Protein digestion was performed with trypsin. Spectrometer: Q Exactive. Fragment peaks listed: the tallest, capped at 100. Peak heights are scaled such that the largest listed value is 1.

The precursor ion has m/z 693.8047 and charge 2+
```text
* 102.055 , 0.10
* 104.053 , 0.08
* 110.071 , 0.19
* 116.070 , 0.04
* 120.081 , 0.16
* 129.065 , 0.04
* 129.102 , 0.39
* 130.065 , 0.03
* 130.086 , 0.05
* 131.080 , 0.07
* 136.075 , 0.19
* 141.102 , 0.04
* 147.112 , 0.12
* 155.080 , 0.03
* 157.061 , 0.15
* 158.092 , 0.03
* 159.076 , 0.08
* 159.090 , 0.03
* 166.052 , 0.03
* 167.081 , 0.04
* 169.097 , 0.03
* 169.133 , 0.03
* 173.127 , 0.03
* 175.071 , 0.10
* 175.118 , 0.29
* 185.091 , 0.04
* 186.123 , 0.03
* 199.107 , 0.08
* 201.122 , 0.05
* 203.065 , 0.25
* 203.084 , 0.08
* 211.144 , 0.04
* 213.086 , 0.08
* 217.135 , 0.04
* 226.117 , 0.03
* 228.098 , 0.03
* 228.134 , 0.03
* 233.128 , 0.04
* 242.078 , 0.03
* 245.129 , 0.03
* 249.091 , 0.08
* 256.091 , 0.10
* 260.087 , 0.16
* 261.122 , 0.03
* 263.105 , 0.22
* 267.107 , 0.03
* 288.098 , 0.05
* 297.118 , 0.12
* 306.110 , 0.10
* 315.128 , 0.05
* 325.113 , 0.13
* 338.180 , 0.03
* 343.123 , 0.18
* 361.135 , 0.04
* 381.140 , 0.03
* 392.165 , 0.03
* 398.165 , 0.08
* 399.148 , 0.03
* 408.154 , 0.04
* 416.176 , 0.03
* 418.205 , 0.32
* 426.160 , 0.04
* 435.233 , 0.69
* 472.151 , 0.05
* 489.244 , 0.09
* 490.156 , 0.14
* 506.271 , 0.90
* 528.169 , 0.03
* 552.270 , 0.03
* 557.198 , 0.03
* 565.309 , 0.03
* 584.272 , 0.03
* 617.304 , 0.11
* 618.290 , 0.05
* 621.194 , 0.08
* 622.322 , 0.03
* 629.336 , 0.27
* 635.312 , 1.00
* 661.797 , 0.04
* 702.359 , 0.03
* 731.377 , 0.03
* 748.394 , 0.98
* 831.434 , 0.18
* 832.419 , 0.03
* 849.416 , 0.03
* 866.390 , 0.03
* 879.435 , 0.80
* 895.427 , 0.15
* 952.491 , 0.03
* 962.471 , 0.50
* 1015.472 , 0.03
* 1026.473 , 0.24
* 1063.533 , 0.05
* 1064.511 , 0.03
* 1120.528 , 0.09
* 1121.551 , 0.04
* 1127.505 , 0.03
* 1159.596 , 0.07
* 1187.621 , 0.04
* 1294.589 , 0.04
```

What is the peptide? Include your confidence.
SDGTM[Oxidation]MLEAPYR
Certainty: secure
Also possible: none

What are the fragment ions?
y1 = 175.118 | y2 = 338.180 | y3 = 435.233 | y4 = 506.271 | y5 = 635.312 | y6 = 748.394 | y7 = 879.435 | y8 = 1026.473 | b2 = 203.065 | b3 = 260.087 | b4 = 361.135 | y1-17 = 158.092 | y3-17 = 418.205 | y4-17 = 489.244 | y5-18 = 617.304 | y5-17 = 618.290 | y6-17 = 731.377 | y8-64 = 962.471 | b3-18 = 242.078 | b4-18 = 343.123 | b5-18 = 490.156 | b6-18 = 621.194 | a2 = 175.071 | internal-GT-28 = 131.080 | internal-AP-28 = 141.102 | internal-GT = 159.076 | internal-AP = 169.097 | internal-ML-28 = 217.135 | internal-PY-28 = 233.128 | internal-ML = 245.129 | internal-TM[Oxidation] = 249.091 | internal-PY = 261.122 | internal-GTM[Oxidation]-18 = 288.098 | internal-GTM[Oxidation] = 306.110 | internal-M[Oxidation]ML = 392.165 | E immonium = 102.055 | M immonium = 104.053 | Y immonium = 136.075

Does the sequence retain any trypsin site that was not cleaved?
Missed cleavages: none.

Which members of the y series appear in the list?
y1, y2, y3, y4, y5, y6, y7 and y8.

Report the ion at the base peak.
The peak at m/z 635.312 is the ion y5, which here means the last 5 residues (EAPYR), charge 1+.